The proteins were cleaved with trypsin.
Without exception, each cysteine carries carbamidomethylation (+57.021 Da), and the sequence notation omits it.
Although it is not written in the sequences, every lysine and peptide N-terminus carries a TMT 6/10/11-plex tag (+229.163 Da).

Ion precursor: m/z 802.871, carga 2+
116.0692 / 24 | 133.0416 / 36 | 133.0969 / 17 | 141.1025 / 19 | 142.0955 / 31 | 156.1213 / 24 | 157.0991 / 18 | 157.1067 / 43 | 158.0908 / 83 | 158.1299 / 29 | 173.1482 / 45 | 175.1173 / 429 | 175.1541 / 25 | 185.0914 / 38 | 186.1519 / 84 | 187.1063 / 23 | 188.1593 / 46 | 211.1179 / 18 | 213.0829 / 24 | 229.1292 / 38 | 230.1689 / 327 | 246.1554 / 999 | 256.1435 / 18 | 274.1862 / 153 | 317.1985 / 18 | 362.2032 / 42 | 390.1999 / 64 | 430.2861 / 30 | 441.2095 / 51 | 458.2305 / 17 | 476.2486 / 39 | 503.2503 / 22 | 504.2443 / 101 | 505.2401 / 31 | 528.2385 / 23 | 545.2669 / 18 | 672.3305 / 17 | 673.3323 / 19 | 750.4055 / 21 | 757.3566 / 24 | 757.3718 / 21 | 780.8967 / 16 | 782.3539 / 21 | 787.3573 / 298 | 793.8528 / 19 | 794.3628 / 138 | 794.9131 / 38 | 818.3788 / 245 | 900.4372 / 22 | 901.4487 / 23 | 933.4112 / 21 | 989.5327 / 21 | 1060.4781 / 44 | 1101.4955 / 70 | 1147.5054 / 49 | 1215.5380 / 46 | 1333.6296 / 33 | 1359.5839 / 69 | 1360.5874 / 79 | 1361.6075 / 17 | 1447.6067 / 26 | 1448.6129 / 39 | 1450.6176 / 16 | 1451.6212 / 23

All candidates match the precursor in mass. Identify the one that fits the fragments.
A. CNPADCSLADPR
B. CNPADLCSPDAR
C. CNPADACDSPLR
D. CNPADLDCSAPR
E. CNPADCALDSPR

B, sequence CNPADLCSPDAR. How many b and y ions match? 11 for A, 16 for B, 9 for C, 10 for D and 9 for E.

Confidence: confident
Peak labels:
* 175.12 = y1
* 246.16 = y2
* 458.23 = y4
* 545.27 = y5
* 818.38 = y7
* 933.41 = y8
* 1101.50 = y10
* 1215.54 = y11
* 390.20 = b1
* 504.24 = b2
* 672.33 = b4
* 787.36 = b5
* 900.44 = b6
* 1060.48 = b7
* 1147.51 = b8
* 1359.58 = b10
* 157.11 = y1-H2O
* 158.09 = y1-NH3
* 229.13 = y2-NH3
* 441.21 = y4-NH3
* 528.24 = y5-NH3
* 362.20 = a1
* 476.25 = a2
* 794.36 = precursor-NH3++
* 185.09 = internal SP
* 133.04 = imm. C(cam)
* 230.17 = cleaved tag
* 901.45 = b6 iso1
* 1360.59 = b10 iso1